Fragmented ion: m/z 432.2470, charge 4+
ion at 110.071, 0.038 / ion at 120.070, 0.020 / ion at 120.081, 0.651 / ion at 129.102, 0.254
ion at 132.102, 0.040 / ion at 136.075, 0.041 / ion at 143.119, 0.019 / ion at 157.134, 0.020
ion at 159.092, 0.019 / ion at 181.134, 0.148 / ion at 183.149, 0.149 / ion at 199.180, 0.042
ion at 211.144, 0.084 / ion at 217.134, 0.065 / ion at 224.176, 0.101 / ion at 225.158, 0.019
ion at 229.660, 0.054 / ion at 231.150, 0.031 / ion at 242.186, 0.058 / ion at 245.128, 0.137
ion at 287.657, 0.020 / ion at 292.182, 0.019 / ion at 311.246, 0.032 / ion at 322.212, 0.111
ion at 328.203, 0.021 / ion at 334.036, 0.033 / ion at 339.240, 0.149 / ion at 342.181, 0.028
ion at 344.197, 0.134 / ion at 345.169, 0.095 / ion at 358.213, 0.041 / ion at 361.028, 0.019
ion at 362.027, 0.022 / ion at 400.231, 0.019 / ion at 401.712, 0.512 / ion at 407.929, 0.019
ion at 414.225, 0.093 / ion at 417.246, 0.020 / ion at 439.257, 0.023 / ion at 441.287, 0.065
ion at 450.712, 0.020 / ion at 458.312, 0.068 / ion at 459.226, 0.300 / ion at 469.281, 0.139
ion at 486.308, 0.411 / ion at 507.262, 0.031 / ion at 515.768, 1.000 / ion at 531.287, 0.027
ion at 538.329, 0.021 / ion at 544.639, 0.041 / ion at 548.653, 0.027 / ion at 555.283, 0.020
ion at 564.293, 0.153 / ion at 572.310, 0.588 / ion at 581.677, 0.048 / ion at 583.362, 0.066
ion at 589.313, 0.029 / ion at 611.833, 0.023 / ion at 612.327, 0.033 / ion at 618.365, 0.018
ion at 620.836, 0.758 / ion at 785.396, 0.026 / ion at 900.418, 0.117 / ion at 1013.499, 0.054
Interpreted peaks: 132.102 [y1] | 417.246 [y3] | 531.287 [y4] | 344.197 [y5++] | 401.712 [y6++] | 459.226 [y7++] | 515.768 [y8++] | 572.310 [y9++] | 620.836 [y10++] | 414.225 [y10+++] | 242.186 [b2] | 339.240 [b3] | 486.308 [b4] | 583.362 [b5] | 292.182 [b5++] | 785.396 [y6-NH3] | 900.418 [y7-NH3] | 450.712 [y7-NH3++] | 1013.499 [y8-NH3] | 611.833 [y10-H2O++] | 612.327 [y10-NH3++] | 224.176 [b2-H2O] | 225.158 [b2-NH3] | 322.212 [b3-NH3] | 469.281 [b4-NH3] | 311.246 [a3] | 458.312 [a4] | 183.149 [internal LP-CO] | 211.144 [internal LP] | 217.134 [internal PF-CO] | 245.128 [internal PF] | 342.181 [internal PFP] | 358.213 [internal LPF] | 439.257 [internal PIID] | 120.081 [immonium F]
Matches:
#1 KLPFPIIDDRNREL [confident, 99%]
Bond coverage: 11 of 13; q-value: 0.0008; Species: Homo sapiens; Observed mass: 1724.959 Da; Order not fixed by the main ion series: K1-L2, R12-E13

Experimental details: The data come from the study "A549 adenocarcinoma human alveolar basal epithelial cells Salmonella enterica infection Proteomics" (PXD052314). Species in the dataset: Escherichia coli and Homo sapiens. The study asks whether proteasome-derived peptides act as antimicrobial defense peptides and how proteasome composition changes during bacterial infection. A549 lung epithelial cells were infected with Salmonella enterica for 1 or 4 hours in triplicate and analysed by whole-cell shotgun proteomics, peptidomics of proteasome-derived peptides (MAPP) and proteasome pull-down proteomics. The sample: strain: A549; material: cells. The peptides were measured without protease digestion. Fragmentation by HCD; spectra measured on Orbitrap Exploris 480.